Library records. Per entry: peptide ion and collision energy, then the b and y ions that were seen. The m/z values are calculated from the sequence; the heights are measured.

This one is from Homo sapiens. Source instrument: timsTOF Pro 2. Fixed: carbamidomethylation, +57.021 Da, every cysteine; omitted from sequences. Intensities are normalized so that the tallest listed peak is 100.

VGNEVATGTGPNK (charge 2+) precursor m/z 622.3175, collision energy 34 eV
Peak: 358.208, Intensity: 45 = y_3
Peak: 400.183, Intensity: 47 = b_4
Peak: 415.230, Intensity: 31 = y_4
Peak: 499.251, Intensity: 24 = b_5
Peak: 573.299, Intensity: 46 = y_6
Peak: 671.336, Intensity: 65 = b_7
Peak: 674.347, Intensity: 17 = y_7
Peak: 745.384, Intensity: 60 = y_8
Peak: 844.452, Intensity: 100 = y_9
Peak: 973.495, Intensity: 32 = y_10
Peak: 983.479, Intensity: 21 = b_11
Peak: 1087.538, Intensity: 28 = y_11
Peak: 1144.559, Intensity: 53 = y_12

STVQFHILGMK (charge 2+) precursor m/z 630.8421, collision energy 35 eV
Peak: 335.175, Intensity: 98 = y_3
Peak: 416.214, Intensity: 35 = b_4
Peak: 448.259, Intensity: 27 = y_4
Peak: 561.343, Intensity: 37 = y_5
Peak: 698.402, Intensity: 73 = y_6
Peak: 700.341, Intensity: 31 = b_6
Peak: 813.425, Intensity: 51 = b_7
Peak: 845.470, Intensity: 62 = y_7
Peak: 926.509, Intensity: 49 = b_8
Peak: 973.529, Intensity: 100 = y_8
Peak: 983.531, Intensity: 15 = b_9
Peak: 1072.597, Intensity: 38 = y_9
Peak: 1173.645, Intensity: 35 = y_10

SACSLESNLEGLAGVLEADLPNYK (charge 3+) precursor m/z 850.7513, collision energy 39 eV
Peak: 424.219, Intensity: 95 = y_3
Peak: 521.272, Intensity: 88 = y_4
Peak: 531.777, Intensity: 88 = y_9(2+)
Peak: 634.356, Intensity: 90 = y_5
Peak: 648.266, Intensity: 79 = b_6
Peak: 749.383, Intensity: 67 = y_6
Peak: 794.914, Intensity: 37 = y_15(2+)
Peak: 820.420, Intensity: 96 = y_7
Peak: 949.463, Intensity: 81 = y_8
Peak: 962.425, Intensity: 68 = b_9
Peak: 1062.547, Intensity: 56 = y_9
Peak: 1091.467, Intensity: 65 = b_10
Peak: 1148.489, Intensity: 56 = b_11
Peak: 1218.636, Intensity: 64 = y_11
Peak: 1289.674, Intensity: 100 = y_12
Peak: 1389.631, Intensity: 11 = b_14